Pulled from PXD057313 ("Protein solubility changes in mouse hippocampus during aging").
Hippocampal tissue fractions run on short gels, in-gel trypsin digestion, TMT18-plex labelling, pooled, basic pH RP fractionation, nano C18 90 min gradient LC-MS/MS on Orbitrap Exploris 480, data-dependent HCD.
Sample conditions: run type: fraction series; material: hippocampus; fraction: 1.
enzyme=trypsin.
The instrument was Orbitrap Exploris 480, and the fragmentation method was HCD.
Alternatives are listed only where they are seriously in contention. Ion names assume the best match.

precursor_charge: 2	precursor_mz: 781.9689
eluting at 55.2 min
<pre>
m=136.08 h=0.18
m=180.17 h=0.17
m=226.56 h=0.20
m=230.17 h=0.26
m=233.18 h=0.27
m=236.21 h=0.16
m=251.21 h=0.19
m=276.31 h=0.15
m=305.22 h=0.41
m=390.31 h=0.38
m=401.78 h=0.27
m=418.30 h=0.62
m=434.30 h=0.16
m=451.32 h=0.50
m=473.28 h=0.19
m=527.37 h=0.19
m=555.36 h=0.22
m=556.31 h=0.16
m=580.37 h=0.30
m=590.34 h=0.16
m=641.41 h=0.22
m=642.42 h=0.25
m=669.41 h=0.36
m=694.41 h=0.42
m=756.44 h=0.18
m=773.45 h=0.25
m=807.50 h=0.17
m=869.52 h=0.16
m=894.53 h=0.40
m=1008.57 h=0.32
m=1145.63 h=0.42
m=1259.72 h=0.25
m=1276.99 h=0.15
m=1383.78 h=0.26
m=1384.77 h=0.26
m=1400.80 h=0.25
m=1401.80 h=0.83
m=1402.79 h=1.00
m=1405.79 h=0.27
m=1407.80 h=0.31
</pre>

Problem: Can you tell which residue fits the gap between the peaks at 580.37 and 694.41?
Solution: A gap of 114.04 fits asparagine (N), residue mass 114.04.

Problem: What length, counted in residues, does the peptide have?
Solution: Its length is 8 residues.

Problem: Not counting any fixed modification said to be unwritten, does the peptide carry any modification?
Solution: Yes, it carries a TMTpro tag on the N-terminus and a TMTpro tag on K8.

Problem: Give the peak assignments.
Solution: 451.32 y_1, 580.37 y_2, 694.41 y_3, 807.50 y_4, 894.53 y_5, 1008.57 y_6, 1145.63 y_7, 418.30 b_1, 555.36 b_2, 669.41 b_3, 756.44 b_4, 869.52 b_5, 434.30 y_1-NH3, 390.31 a_1, 527.37 a_2, 641.41 a_3, 773.45 prec-NH3^2, 305.22 whole tag

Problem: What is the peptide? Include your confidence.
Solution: (+304.21)-LHNSLNEK(+304.21), confident, 99%

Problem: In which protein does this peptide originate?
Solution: E3 UFM1-protein ligase 1 (Ufl1, Q8CCJ3), residues 625 to 632.